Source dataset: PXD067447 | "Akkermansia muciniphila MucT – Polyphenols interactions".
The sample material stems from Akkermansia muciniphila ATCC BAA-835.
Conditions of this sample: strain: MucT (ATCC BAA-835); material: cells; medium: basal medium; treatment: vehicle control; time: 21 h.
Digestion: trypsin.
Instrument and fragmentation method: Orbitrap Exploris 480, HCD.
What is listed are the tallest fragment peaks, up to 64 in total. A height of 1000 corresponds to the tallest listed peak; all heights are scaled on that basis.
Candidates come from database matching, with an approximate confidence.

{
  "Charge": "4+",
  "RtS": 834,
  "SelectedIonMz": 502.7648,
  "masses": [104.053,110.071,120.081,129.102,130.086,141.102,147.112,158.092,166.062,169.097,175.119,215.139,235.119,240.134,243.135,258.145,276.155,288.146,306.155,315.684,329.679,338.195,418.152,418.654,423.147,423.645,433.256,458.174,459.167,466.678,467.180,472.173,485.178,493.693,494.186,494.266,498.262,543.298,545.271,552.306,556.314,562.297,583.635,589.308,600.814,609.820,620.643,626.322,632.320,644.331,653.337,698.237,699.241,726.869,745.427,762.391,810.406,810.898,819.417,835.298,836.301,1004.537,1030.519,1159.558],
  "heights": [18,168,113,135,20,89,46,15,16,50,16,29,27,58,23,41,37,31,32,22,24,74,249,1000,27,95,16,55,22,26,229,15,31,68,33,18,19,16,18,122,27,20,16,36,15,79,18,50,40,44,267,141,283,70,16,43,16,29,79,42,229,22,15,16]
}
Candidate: IEKNAFSDVSVREKEEK
Estimated confidence: 0.99
Modified residues: none
Monoisotopic mass: 2007.0273 Da
Precursor mass error: +1.4 ppm
Bond coverage: 11 of 16
From protein: Metal dependent phosphohydrolase (Amuc_0264, B2UMF8)
Location: 524-540
Taxon: Akkermansia muciniphila
Order not fixed by the main ion series: S10-E15
Annotation:
147.112	y1
276.155	y2
1004.537	y8
552.306	y9^2
609.820	y10^2
653.337	y11^2
726.869	y12^2
762.391	y13^2
819.417	y14^2
589.308	y15^3
632.320	y16^3
243.135	b2
556.314	b5
129.102	y1-18
130.086	y1-17
258.145	y2-18
644.331	y5-18
494.266	y8-17^2
543.298	y9-18^2
600.814	y10-18^2
810.406	y14-18^2
810.898	y14-17^2
215.139	a2
498.262	parent-18^4
120.081	F immonium